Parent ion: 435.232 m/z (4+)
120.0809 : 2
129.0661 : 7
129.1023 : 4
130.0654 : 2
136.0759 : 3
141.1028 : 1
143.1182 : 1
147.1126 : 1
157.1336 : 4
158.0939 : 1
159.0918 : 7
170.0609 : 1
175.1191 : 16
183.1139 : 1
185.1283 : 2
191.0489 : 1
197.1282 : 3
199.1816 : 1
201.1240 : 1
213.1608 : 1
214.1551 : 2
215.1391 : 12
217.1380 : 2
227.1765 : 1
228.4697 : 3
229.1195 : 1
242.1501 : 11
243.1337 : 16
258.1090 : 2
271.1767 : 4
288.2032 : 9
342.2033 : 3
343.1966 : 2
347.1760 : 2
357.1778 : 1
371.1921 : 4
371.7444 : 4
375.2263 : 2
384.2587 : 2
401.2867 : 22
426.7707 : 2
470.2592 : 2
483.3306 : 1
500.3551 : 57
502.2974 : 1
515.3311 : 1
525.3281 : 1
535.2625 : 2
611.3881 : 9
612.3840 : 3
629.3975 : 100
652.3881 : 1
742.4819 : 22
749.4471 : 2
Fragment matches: 175.1191 (y1 +R) | 288.2032 (y2 +L) | 401.2867 (y3 +I) | 629.3975 (y5 +VE) | 742.4819 (y6 +L) | 371.7444 (y6²⁺) | 158.0939 (y1-NH3) | 271.1767 (y2-NH3) | 384.2587 (y3-NH3) | 611.3881 (y5-H2O) | 183.1139 (internal TV-H2O) | 199.1816 (internal IL-CO) | 201.1240 (internal TV) | 213.1608 (internal LV) | 215.1391 (internal EI-CO) | 227.1765 (internal IL) | 229.1195 (internal VE) | 243.1337 (internal EI) | 342.2033 (internal LVE) | 136.0759 (imm Y)
Ranked matches:
* NRDTVYDMLVEILR as its M+1 isotope | strong
Monoisotopic mass: 1735.8927 Da; Explained intensity: 62%; Bonds covered: 5 of 13; Precursor neutral mass: 1736.899 Da (M+1 peak); Order not shown by the fragments: N1-M8, V10-E11

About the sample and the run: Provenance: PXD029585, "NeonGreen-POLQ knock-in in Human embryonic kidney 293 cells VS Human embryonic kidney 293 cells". Material from Homo sapiens was analysed. Sample details: strain: HEK-293T; material: nuclear extract; extract: mNeonGreen-Trap immunoprecipitation. Protein cleavage by trypsin. Recorded with HCD fragmentation (instrument: Orbitrap Exploris 480).